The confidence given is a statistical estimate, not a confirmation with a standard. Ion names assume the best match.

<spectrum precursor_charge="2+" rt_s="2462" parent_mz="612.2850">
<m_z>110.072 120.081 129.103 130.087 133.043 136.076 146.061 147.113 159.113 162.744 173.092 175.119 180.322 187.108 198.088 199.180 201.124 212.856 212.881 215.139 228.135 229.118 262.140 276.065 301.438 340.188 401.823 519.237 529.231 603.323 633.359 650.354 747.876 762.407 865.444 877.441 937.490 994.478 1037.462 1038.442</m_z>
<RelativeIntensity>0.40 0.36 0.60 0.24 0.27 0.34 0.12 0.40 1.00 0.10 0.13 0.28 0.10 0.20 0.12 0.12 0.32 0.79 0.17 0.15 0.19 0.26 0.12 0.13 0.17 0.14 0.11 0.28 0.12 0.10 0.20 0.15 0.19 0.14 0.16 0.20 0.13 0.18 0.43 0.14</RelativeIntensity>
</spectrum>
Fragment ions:
  147.113 y1 +K
  633.359 y5
  762.407 y6 +E
  877.441 y7 +D
  1037.462 y8 +C[Carbamidomethyl]
  519.237 y8++
  187.108 b2 +SV
  129.103 y1-H2O
  130.087 y1-NH3
  159.113 a2
  340.188 internal PEI
  120.081 imm(F)
  133.043 imm(C(cam))
Putative IDs:
1. SVC[Carbamidomethyl]DEPEIFK: very high, 99%
Modifications: carbamidomethylation on C3
Elemental formula: C53H82N12O19S
Error: +1.2 ppm
Backbone bonds with an ion: 5 of 9
Protein match: Uncharacterized protein LOC566752 precursor (si:dkey-102g19.3, A0AB13A3T4)
Protein positions: 151-160
Taxon: Danio rerio
Residues the ladder does not order: S1-V2, P6-F9

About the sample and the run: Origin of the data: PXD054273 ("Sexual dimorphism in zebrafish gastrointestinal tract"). Sampled organism(s): Danio rerio. Sample conditions: material: gastrointestinal tract. Proteins were subjected to digestion with trypsin. The measurements used Q Exactive HF as the mass spectrometer and HCD for fragmentation.